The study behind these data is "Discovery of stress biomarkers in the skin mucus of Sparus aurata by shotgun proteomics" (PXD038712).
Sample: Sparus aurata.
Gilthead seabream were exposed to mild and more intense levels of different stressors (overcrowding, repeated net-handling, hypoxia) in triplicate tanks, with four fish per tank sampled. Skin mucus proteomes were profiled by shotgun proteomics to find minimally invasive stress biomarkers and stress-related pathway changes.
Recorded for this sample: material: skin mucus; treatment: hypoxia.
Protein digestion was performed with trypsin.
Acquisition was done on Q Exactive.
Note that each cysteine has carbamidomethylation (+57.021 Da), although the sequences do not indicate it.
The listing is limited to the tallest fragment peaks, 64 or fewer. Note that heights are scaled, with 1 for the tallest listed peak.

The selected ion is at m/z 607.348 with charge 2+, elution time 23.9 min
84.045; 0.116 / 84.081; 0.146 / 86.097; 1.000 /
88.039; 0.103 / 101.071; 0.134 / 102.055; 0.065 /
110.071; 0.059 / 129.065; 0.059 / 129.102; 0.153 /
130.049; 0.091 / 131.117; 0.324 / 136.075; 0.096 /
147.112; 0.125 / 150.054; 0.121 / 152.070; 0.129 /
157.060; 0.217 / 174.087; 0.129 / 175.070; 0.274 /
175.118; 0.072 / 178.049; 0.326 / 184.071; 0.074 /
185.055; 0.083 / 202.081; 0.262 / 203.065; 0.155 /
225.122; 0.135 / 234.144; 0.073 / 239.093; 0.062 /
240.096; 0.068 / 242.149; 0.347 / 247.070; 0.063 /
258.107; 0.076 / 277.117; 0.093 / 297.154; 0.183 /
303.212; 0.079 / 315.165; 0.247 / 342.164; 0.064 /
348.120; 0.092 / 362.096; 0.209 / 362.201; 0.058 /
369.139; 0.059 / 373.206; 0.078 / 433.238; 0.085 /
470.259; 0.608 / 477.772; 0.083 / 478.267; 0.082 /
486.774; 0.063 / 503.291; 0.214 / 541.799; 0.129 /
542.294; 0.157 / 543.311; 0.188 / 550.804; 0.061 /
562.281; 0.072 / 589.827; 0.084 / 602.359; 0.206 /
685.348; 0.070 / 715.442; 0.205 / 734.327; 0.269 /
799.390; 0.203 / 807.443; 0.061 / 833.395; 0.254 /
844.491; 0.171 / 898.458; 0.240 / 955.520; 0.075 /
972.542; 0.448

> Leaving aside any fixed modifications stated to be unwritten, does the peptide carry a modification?
Negative.

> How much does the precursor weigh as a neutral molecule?
1212.681 Da; that is (m/z − 1.00728) times 2.

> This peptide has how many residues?
Number of residues: 10.

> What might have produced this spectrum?
LQQELVAERK
Assignment confidence: 99%
Also possible: none

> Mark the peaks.
84.045	imm(E-H2O)
84.081	imm(K-NH3)
86.097	imm(L/I)
101.071	imm(Q)
102.055	imm(E)
129.102	y1-H2O
147.112	y1
225.122	b2-NH3
242.149	b2
303.212	y2
470.259	internal-QELV
477.772	y8-H2O^2+
478.267	y8-NH3^2+
486.774	y8^2+
503.291	y4
541.799	y9-H2O^2+
542.294	y9-NH3^2+
550.804	y9^2+
602.359	y5
715.442	y6
844.491	y7
955.520	y8-NH3
972.542	y8